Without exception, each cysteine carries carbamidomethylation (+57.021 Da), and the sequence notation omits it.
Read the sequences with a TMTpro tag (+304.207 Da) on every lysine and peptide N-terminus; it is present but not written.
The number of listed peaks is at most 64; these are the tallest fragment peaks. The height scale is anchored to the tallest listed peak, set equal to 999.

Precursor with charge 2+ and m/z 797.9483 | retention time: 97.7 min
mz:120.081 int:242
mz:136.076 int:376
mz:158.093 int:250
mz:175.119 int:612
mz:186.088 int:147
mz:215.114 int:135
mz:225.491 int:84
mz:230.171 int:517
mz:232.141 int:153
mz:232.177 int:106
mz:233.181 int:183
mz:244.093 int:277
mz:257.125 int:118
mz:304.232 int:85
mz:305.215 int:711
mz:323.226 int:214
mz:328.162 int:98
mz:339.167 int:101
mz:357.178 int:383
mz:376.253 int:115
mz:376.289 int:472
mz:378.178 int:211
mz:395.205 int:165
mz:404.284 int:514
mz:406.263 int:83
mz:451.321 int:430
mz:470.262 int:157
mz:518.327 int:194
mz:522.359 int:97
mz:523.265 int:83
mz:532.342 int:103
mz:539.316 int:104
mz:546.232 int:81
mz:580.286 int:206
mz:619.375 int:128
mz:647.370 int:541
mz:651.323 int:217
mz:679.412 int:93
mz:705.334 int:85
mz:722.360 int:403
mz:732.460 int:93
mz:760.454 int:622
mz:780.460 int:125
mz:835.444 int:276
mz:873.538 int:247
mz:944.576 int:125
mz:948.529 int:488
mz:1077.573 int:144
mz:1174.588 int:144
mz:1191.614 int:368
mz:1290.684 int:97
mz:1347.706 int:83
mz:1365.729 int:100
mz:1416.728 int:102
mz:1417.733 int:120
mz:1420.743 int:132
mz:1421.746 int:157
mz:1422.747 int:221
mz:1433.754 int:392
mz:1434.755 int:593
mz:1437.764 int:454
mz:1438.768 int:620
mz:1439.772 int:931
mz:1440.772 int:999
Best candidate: VNELIAAGQYGR [confident]
Mods: only the fixed ones
Formula: C64[13C]7H116N18[15N]2O21
Precursor mass error: +1.3 ppm
Explained intensity: 55%
Bonds covered: 11 of 11
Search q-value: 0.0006
Protein: Large ribosomal subunit protein bL21m (Mrpl21, A0A8I5ZYV7)
Location: 190-201
Protein's organism: Rattus norvegicus
Ion assignments: whole tag = 305.215, b4 = 760.454, y1 = 175.119, b3 = 647.370, b1 = 404.284, y9 = 948.529, a1 = 376.289, y7 = 722.360, NEL internal = 357.178, immonium Y = 136.076, y11 = 1191.614, NE internal = 244.093, y8 = 835.444, y1-NH3 = 158.093, b5 = 873.538, y6 = 651.323, y3-NH3 = 378.178, y5 = 580.286, b2 = 518.327, y3 = 395.205, NELI internal = 470.262, y2 = 232.141, GQ internal = 186.088, y11-NH3 = 1174.588, y10 = 1077.573, y2-NH3 = 215.114, a3 = 619.375, b6 = 944.576, AGQ internal = 257.125, NEL-H2O internal = 339.167, AAGQ internal = 328.162, a4 = 732.460, y7-NH3 = 705.334, y4 = 523.265

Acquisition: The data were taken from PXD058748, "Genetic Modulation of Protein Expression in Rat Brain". In terms of species, the sample is from Rattus norvegicus. Sample details: material: whole brain. Proteins were digested with trypsin. Fragmentation by HCD; spectra measured on Orbitrap Fusion.